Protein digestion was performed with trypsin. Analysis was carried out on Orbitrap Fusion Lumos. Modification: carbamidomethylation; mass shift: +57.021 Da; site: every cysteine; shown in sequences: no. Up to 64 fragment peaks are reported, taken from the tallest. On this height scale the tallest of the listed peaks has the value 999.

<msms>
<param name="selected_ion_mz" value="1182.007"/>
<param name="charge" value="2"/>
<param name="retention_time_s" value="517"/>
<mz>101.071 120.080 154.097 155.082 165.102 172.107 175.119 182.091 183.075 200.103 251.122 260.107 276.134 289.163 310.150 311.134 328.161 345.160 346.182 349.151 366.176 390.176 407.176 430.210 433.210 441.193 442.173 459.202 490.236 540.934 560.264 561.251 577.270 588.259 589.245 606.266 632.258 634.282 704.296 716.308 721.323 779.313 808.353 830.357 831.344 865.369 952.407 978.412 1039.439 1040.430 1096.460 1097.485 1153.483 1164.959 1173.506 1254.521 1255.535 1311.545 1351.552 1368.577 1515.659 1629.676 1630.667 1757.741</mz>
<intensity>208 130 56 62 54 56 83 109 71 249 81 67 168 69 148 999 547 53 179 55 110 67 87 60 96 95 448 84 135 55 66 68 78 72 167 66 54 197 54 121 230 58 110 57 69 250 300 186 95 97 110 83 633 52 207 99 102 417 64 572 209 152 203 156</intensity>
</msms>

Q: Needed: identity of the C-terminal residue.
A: Arginine [R].

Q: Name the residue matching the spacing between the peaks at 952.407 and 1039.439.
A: The residue mass of serine (S) is 87.032, which matches the gap of 87.032.

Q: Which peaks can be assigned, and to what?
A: 101.071 a1; 120.080 imm(F); 172.107 a2; 175.119 y1; 182.091 b2-H2O; 183.075 b2-NH3; 200.103 b2; 260.107 internal QM; 276.134 internal FQ; 289.163 y3; 310.150 b3-H2O; 311.134 b3-NH3; 328.161 b3; 346.182 y4; 390.176 internal FQN; 407.176 internal QMF; 433.210 y5; 441.193 b4-H2O; 442.173 b4-NH3; 459.202 b4; 490.236 y6; 577.270 y7; 588.259 b5-H2O; 589.245 b5-NH3; 606.266 b5; 634.282 y8; 704.296 y9-NH3; 721.323 y9; 808.353 y10; 830.357 b7-H2O; 831.344 b7-NH3; 865.369 y11; 952.407 y12; 978.412 b8-NH3; 1039.439 y13; 1096.460 y14; 1153.483 y15; 1173.506 parent-NH3++; 1254.521 y16; 1255.535 y16 13C; 1311.545 y17; 1351.552 y18-NH3; 1368.577 y18; 1629.676 y20; 1630.667 y20 13C; 1757.741 y21

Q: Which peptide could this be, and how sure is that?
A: QAQMFQNFGGTGGSSGSSGSGSGGGR, 99%